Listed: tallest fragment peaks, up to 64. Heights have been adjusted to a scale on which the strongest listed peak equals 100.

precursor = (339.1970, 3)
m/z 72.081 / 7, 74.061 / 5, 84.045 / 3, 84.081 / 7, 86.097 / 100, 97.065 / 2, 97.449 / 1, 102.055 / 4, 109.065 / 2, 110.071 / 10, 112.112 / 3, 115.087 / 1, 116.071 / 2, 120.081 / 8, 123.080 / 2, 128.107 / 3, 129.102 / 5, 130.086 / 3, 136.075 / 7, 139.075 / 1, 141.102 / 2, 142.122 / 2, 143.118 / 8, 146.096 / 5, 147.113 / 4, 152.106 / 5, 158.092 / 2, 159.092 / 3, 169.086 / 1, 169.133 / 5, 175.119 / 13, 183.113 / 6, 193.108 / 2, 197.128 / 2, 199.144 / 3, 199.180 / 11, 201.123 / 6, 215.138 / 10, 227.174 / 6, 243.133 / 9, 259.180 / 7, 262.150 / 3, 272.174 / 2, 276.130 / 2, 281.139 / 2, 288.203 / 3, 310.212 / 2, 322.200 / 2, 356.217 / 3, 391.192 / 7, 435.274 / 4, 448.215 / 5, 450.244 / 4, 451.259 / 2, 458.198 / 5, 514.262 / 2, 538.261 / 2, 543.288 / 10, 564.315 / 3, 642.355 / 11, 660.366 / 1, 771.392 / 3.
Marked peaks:
m/z 175.119: y1
m/z 448.215: y4
m/z 660.366: y6
m/z 227.174: b2
m/z 356.217: b3
m/z 158.092: y1-NH3
m/z 543.288: y5-H2O
m/z 642.355: y6-H2O
m/z 771.392: y7-H2O
m/z 199.180: a2
m/z 183.113: int(LS-H2O)
m/z 201.123: int(LS)
m/z 215.138: int(LE-CO)
m/z 243.133: int(LE)
m/z 72.081: imm(V)
m/z 84.045: imm(E-H2O)
m/z 86.097: imm(L/I)
m/z 102.055: imm(E)
Assignment: LLEVLSGER, 0.45; else LLEVISGER, 0.45; else other, 0.10
Leucine and isoleucine cannot be told apart here.

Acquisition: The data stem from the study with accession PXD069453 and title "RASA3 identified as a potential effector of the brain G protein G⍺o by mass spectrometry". Origin (species): Mus musculus. Recorded for this sample: material: whole brain lysate immunoprecipitate; treatment: control IgG IP; extract: gel plug in-gel tryptic digest. The proteins had been digested by trypsin. Data were collected on Q Exactive Plus.